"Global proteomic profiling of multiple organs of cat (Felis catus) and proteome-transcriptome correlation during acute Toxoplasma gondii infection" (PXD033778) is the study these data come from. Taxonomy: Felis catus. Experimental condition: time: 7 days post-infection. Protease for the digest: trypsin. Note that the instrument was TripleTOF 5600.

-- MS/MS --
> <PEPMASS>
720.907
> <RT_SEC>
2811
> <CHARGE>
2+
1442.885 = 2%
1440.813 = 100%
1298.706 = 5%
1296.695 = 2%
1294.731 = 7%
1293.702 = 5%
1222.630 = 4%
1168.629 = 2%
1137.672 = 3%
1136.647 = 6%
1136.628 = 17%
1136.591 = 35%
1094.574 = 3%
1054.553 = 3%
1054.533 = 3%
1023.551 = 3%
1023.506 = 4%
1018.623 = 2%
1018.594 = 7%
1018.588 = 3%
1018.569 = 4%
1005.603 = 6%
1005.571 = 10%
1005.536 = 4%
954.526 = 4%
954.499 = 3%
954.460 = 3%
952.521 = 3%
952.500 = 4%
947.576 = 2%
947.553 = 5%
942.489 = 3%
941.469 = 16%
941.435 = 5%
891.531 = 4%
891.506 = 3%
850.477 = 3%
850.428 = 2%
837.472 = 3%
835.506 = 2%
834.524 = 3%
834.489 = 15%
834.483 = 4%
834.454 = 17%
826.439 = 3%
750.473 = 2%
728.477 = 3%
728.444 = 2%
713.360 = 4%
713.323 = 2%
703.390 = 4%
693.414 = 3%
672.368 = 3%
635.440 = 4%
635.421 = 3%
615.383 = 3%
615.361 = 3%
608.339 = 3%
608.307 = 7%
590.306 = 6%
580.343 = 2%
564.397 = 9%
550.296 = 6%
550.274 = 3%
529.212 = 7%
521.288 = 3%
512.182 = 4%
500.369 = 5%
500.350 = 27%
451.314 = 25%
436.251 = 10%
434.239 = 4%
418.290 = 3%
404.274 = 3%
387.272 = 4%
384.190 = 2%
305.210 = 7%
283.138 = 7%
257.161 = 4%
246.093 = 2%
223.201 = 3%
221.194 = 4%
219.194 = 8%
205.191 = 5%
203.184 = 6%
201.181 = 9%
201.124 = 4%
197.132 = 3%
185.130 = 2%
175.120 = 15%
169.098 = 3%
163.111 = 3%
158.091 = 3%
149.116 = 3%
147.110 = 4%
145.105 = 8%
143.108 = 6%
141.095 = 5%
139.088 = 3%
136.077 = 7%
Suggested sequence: (+304.21)-MNYLDILVR
Confidence in the match: 99%
Monoisotopic mass: 1439.8113 Da
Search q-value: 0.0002
Source protein: Integrin subunit alpha 6 (ITGA6, A0ABI7ZUC6)
Residues: 1007-1015
Species: Felis catus
Neutral mass: 1439.799 Da
What each peak is: 136.077 is Y immonium; 158.091 is y_1-NH3; 175.120 is y_1; 257.161 is y_2-NH3; 305.210 is intact tag; 387.272 is y_3; 436.251 is b_1; 500.350 is y_4; 550.296 is b_2; 615.383 is y_5; 713.360 is b_3; 826.439 is b_4; 891.531 is y_7; 941.469 is b_5; 1005.571 is y_8; 1054.553 is b_6; 1440.813 is parent